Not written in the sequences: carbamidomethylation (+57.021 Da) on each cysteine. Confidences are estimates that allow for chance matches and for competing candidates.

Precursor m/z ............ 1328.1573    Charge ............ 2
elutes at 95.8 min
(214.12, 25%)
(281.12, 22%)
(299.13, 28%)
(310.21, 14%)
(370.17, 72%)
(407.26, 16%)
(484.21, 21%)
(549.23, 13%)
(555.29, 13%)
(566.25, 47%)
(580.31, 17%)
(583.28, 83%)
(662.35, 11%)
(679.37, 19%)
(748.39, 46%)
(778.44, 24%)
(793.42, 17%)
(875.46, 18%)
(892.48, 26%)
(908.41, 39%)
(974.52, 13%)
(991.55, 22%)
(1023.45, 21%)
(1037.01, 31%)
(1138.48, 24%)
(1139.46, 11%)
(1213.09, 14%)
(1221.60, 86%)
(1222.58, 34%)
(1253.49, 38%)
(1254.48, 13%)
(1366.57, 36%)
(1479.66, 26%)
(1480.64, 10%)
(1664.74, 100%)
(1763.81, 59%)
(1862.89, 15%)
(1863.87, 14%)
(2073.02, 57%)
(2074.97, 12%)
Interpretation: VNPSNAPLVVGQLLDDDCPEDFIK, 0.99
Chemical formula: C116H183N29O40S; Calculated monoisotopic mass: 2654.2898 Da; Precursor mass error: +3.9 ppm; Matched intensity: 85%; Bond coverage: 13 of 23
Peaks accounted for:
y3 +FIK: 407.26
y6 +PED: 748.39
y7 +C: 908.41
y8 +D: 1023.45
y9 +D: 1138.48
y10 +D: 1253.49
y11 +L: 1366.57
y12 +L: 1479.66
y14 +GQ: 1664.74
y15 +V: 1763.81
y16 +V: 1862.89
y18 +PL: 2073.02
y18²⁺: 1037.01
y22²⁺: 1221.60
b2 +VN: 214.12
b6: 583.28
b8 +PL: 793.42
b9 +V: 892.48
b10 +V: 991.55
y22-NH3²⁺: 1213.09
b6-NH3: 566.25
b9-NH3: 875.46
b10-NH3: 974.52
a6: 555.29
internal-NPS-H2O: 281.12
internal-NPS: 299.13
internal-PLV: 310.21
internal-PSNA: 370.17
internal-PSNAPL: 580.31

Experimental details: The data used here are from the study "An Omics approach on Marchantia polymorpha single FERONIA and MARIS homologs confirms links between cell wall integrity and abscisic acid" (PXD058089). Species of origin: Marchantia polymorpha. The sample: run type: fraction series; material: thallus with rhizoids; pooled conditions: Tak-1, Tak-2, Mpfer-1, Mpmri-1; extract: strong cation exchange fractionation; fraction: SCX fraction 6. Enzyme: trypsin. Instrument: Q Exactive Plus (fragmentation by HCD).